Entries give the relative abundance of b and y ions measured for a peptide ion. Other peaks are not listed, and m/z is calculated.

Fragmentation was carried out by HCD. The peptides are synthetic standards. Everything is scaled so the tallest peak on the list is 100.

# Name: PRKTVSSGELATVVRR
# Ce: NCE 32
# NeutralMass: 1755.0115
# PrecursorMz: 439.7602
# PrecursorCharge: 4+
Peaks
175.119[22] = y1
242.156[9] = b4^2
254.161[7] = b2
265.182[2] = y4^2
291.690[17] = b5^2
315.706[5] = y5^2
331.220[2] = y2
335.206[7] = b6^2
351.224[17] = y6^2
378.722[5] = b7^2
382.256[10] = b3
392.223[1] = y11^3
407.233[2] = b8^2
407.767[35] = y7^2
430.288[3] = y3
471.754[6] = b9^2
472.288[16] = y8^2
483.304[9] = b4
500.799[66] = y9^2
528.296[5] = b10^2
529.357[1] = y4
544.315[76] = y10^2
553.660[2] = y15^3
563.814[3] = b11^2
587.831[100] = y11^2
630.405[3] = y5
637.365[7] = y12^2
669.404[2] = b6
942.500[2] = b9

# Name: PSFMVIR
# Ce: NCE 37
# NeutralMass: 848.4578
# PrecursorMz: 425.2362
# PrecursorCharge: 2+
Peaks
175.119[51] = y1
185.092[21] = b2
288.203[11] = y2
332.160[5] = b3
387.271[17] = y3
518.312[31] = y4
665.380[47] = y5
752.412[100] = y6

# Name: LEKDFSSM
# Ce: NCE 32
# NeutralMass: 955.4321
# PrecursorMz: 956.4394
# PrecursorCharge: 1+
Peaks
150.058[4] = y1
237.090[11] = y2
243.134[19] = b2
324.122[5] = y3
371.229[13] = b3
486.256[100] = b4
633.324[50] = b5
714.313[62] = y6
720.356[26] = b6
807.388[13] = b7
843.355[10] = y7

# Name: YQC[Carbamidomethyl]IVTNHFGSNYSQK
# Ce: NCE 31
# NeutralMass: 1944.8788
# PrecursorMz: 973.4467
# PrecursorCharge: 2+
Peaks
147.113[16] = y1
275.171[10] = y2
292.129[92] = b2
362.203[31] = y3
452.160[100] = b3
525.267[14] = y4
565.244[18] = b4
639.310[11] = y5
641.794[7] = y11^2
664.312[7] = b5
691.328[12] = y12^2
726.342[13] = y6
747.870[6] = y13^2
765.360[4] = b6
783.363[52] = y7
827.886[30] = y14^2
836.365[4] = b14^2
891.915[4] = y15^2
930.432[47] = y8
1016.462[14] = b8
1067.490[39] = y9
1163.530[17] = b9
1181.533[37] = y10
1220.552[7] = b10
1282.581[72] = y11
1307.584[4] = b11
1381.650[55] = y12
1421.627[8] = b12
1494.734[17] = y13
1584.690[7] = b13
1654.764[27] = y14
1671.722[5] = b14
1799.781[5] = b15

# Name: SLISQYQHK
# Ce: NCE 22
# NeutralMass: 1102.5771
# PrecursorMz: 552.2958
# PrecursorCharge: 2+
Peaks
147.113[9] = y1
201.123[62] = b2
284.172[12] = y2
314.207[25] = b3
395.696[12] = y6^2
401.239[6] = b4
412.230[5] = y3
452.238[100] = y7^2
508.780[8] = y8^2
529.298[3] = b5
575.294[17] = y4
692.361[2] = b6
703.352[12] = y5
790.384[75] = y6
820.420[2] = b7
903.468[35] = y7
957.479[5] = b8

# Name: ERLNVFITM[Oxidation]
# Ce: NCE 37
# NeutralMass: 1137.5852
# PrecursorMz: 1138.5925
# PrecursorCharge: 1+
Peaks
166.053[13] = y1
267.101[19] = y2
286.151[100] = b2
399.235[23] = b3
513.278[68] = b4
612.346[42] = b5
759.415[71] = b6
872.499[39] = b7
973.547[61] = b8

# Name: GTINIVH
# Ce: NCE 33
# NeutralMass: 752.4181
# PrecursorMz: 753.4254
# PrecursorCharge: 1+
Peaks
156.077[100] = y1
159.076[7] = b2
255.145[81] = y2
272.160[9] = b3
368.229[5] = y3
386.203[66] = b4
482.272[35] = y4
499.287[40] = b5
595.356[3] = y5
598.356[12] = b6

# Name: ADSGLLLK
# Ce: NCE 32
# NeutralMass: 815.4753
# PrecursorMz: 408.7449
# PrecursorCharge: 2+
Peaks
147.113[39] = y1
187.071[58] = b2
260.197[60] = y2
274.103[2] = b3
373.281[36] = y3
444.209[2] = b5
486.365[11] = y4
543.386[30] = y5
630.419[100] = y6
745.445[49] = y7

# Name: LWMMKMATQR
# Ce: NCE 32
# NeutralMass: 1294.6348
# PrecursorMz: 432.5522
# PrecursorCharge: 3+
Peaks
159.092[36] = imm W
175.119[21] = y1
300.171[20] = b2
303.178[6] = y2
367.703[29] = y6^2
404.225[19] = y3
431.211[2] = b3
433.223[19] = y7^2
475.262[56] = y4
498.743[23] = y8^2
591.783[15] = y9^2
606.303[100] = y5
734.398[59] = y6
865.438[42] = y7
996.479[9] = y8

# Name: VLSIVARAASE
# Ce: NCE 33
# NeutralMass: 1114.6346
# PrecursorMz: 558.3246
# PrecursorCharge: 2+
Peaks
148.060[15] = y1
213.160[34] = b2
235.092[13] = y2
300.192[16] = b3
352.190[2] = y7^2
413.276[2] = b4
533.268[6] = y5
604.305[27] = y6
703.373[53] = y7
739.482[1] = b7
810.520[1] = b8
816.457[19] = y8
881.557[6] = b9
903.489[100] = y9
968.589[2] = b10
1016.573[8] = y10

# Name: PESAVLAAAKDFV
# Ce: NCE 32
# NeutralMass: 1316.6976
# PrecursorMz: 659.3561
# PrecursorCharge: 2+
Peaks
118.086[4] = y1
227.103[100] = b2
265.155[14] = y2
314.135[59] = b3
380.182[2] = y3
385.172[80] = b4
484.240[54] = b5
508.277[42] = y4
527.282[40] = b11^2
579.314[39] = y5
597.324[20] = b6
600.817[7] = b12^2
650.351[41] = y6
668.361[14] = b7
721.388[41] = y7
739.398[9] = b8
810.436[6] = b9
834.472[40] = y8
933.540[14] = y9
1004.578[6] = y10
1053.557[6] = b11
1091.609[22] = y11
1200.626[2] = b12
1220.652[7] = y12

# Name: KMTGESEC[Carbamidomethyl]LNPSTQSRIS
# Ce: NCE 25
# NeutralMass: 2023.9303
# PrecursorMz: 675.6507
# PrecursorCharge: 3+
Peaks
106.050[2] = y1
219.134[3] = y2
260.143[4] = b2
346.190[3] = y6^2
361.190[3] = b3
375.235[3] = y3
382.168[2] = b7^2
438.233[92] = y8^2
462.184[9] = b8^2
462.267[12] = y4
495.254[13] = y9^2
518.726[10] = b9^2
547.254[10] = b5
575.747[22] = b10^2
590.326[13] = y5
624.273[4] = b11^2
634.286[3] = b6
691.373[27] = y6
763.329[14] = b7
778.405[16] = y7
875.458[100] = y8
883.405[3] = y16^2
903.909[7] = b16^2
923.360[30] = b8
948.925[3] = y17^2
960.451[3] = b17^2
989.501[15] = y9
1036.444[21] = b9
1102.585[2] = y10
1150.487[29] = b10

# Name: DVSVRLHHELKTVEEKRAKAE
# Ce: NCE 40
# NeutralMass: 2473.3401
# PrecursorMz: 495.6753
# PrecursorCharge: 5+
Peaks
148.060[100] = y1
215.103[21] = b2
219.098[22] = y2
347.193[6] = y3
351.716[97] = y6^2
416.238[43] = y7^2
418.230[7] = y4
480.759[32] = y8^2
530.293[29] = y9^2
537.278[11] = b9^2
556.641[28] = y14^3
557.304[35] = b5
574.331[15] = y5
580.817[40] = y10^2
644.865[18] = y11^2
670.388[8] = b6
701.407[19] = y12^2
702.426[42] = y6
708.391[10] = b12^2
765.928[17] = y13^2
807.447[21] = b7
831.468[38] = y7
834.457[8] = y14^2
960.511[39] = y8
1059.579[15] = y9
1160.627[15] = y10